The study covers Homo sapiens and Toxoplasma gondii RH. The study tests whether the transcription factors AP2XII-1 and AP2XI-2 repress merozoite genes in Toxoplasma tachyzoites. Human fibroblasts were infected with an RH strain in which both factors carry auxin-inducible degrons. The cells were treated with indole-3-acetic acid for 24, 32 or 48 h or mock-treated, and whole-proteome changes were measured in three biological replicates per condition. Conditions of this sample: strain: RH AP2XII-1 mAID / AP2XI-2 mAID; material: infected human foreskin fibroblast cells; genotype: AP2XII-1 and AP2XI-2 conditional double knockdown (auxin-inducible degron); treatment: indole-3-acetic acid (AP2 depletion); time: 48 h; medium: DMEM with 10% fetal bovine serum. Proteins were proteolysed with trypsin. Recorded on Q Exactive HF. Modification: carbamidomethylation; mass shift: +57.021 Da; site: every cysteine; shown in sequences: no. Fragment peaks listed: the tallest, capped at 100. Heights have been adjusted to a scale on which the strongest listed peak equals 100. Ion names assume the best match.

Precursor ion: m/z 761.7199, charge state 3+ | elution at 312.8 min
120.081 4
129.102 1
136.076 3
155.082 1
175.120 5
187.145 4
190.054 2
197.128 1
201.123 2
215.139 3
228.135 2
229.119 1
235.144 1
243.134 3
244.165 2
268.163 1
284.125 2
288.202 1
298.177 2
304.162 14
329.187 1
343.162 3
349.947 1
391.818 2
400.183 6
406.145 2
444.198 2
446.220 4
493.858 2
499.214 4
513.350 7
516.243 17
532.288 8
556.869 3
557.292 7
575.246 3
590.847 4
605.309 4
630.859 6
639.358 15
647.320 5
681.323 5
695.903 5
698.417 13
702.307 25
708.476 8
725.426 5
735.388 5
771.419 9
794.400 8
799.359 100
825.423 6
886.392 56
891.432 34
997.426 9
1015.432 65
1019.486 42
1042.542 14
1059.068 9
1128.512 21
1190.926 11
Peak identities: 155.082 (internal-PG), 175.120 (y1), 187.145 (a2), 197.128 (b2-H2O), 201.123 (internal-ID-CO), 215.139 (b2), 228.135 (internal-NI), 229.119 (internal-ID), 243.134 (internal-LE), 284.125 (internal-PGE), 298.177 (b3-H2O), 304.162 (y2), 343.162 (internal-IDN), 400.183 (y7^2), 499.214 (y4-NH3), 516.243 (y4), 702.307 (y6), 771.419 (b7), 799.359 (y7), 886.392 (y8), 997.426 (y9-H2O), 1015.432 (y9), 1042.542 (b10), 1128.512 (y10)
Interpretation: TLTIDNIVDGLLESPGEPDER (99%)
Modifications: none; Share of listed intensity explained: 60%; Bonds covered: 11 of 20; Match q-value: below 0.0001; Precursor neutral mass: 2282.138 Da